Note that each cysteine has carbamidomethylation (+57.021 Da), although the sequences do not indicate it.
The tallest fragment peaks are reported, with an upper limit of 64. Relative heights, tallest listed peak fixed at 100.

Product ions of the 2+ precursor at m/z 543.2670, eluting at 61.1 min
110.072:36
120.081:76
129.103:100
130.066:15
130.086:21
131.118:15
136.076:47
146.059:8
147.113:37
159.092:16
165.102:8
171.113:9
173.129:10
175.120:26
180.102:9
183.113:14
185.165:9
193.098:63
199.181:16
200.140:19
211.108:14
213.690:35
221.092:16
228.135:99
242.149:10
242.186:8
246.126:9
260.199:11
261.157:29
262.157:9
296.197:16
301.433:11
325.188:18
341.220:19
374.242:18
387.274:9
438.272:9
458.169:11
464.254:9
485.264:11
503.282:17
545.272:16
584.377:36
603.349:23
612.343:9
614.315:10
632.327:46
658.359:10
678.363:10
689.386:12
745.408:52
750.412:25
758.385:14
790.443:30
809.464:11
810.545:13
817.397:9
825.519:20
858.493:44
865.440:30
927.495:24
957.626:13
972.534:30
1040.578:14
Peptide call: GYDFSEVLR 95%
Elemental formula: C49H72N12O16; Calculated monoisotopic mass: 1084.5189 Da; Precursor error: +0.5 ppm; Intensity explained: 22%; Cleavages seen: 5 of 8; Protein match: EH domain-containing protein 4 (ehd4, A0AB13A8X4); Taxon: Danio rerio; Neutral mass: 1084.519 Da; Stretches of unproven order: G1-Y2, S5-E6, V7-L8
Annotation: imm F 120.081; imm Y 136.076; y1 175.120; a2 193.098; b2 221.092; y3 387.274; y5 603.349; y6 750.412; y7 865.440

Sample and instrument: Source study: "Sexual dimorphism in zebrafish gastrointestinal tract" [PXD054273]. The sample originates from Danio rerio. Protein cleavage by trypsin. The mass spectrometer used was Q Exactive HF, with HCD as the fragmentation method.